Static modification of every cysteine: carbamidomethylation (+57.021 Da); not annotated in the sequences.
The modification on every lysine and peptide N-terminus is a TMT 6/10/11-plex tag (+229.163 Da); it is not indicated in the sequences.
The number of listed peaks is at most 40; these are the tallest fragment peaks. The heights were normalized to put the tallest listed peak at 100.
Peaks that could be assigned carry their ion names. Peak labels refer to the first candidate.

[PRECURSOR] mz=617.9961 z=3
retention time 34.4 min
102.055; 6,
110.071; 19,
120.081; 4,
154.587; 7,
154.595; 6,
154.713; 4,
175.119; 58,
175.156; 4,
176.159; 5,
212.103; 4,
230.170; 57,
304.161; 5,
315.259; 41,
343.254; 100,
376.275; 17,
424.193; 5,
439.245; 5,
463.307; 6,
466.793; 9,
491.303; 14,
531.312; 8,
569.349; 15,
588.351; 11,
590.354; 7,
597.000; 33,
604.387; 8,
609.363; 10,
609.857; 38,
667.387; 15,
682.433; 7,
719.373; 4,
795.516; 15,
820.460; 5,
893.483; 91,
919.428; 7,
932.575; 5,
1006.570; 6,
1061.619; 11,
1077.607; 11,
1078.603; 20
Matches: unknown

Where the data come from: Source species: Oceanidesulfovibrio marinus. Conditions of this sample: run type: fraction series; strain: CS1; material: cells. enzyme=trypsin. The peptide ions were fragmented by HCD; the mass spectrometer was Q Exactive Plus.